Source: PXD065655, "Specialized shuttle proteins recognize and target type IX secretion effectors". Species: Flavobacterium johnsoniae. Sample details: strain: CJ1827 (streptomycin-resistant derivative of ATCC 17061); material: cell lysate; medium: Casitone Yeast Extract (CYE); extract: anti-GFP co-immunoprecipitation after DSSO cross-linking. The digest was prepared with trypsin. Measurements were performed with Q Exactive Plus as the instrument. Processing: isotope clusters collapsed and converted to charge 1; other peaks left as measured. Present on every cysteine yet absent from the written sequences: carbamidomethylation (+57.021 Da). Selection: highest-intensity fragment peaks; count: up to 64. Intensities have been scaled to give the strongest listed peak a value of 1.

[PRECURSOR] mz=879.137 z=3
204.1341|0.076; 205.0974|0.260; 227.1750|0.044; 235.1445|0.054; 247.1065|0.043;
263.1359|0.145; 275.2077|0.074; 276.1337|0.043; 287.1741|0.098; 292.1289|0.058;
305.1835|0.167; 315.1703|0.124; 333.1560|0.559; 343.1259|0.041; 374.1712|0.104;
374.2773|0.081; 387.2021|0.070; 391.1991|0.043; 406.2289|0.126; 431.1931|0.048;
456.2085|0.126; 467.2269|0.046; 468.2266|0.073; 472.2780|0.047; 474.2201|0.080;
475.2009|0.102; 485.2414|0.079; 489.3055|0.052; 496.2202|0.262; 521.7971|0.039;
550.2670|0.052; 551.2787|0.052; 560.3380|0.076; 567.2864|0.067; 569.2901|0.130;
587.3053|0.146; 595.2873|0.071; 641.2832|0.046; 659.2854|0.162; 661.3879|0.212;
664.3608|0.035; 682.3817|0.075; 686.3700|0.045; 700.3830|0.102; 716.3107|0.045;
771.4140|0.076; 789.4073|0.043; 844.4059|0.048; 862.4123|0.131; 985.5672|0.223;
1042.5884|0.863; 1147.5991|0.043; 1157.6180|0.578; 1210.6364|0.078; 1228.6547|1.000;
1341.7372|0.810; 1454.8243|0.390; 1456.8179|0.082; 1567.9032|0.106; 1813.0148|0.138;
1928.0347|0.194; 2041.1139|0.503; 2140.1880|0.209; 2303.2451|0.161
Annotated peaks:
275.2077,y2
374.2773,y3
489.3055,y4
560.3380,y5
661.3879,y6
985.5672,y9
1042.5884,y10
521.7971,y10++
1157.6180,y11
1228.6547,y12
1341.7372,y13
1454.8243,y14
1567.9032,y15
1813.0148,y18
1928.0347,y19
2041.1139,y20
2140.1880,y21
2303.2451,y22
205.0974,b2
333.1560,b3
496.2202,b4
595.2873,b5
472.2780,y4-NH3
1210.6364,y12-H2O
862.4123,b8-H2O
468.2266,a4
227.1750,internal-LL
276.1337,internal-FQ
292.1289,internal-QY
391.1991,internal-QYV
ID: GFQYVLDGSTLLLADGPNITADVKK
Confidence: 0.99
PTMs: none
Bond coverage: 18 of 24
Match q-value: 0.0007
Source protein: Periplasmic chaperone for outer membrane proteins Skp (SAMN05444388_101224, A0A1M5G2K7)
Location: 139-163
Precursor neutral mass: 2634.389 Da
Residues the ladder does not order: G1-F2, G8-T10, P17-I19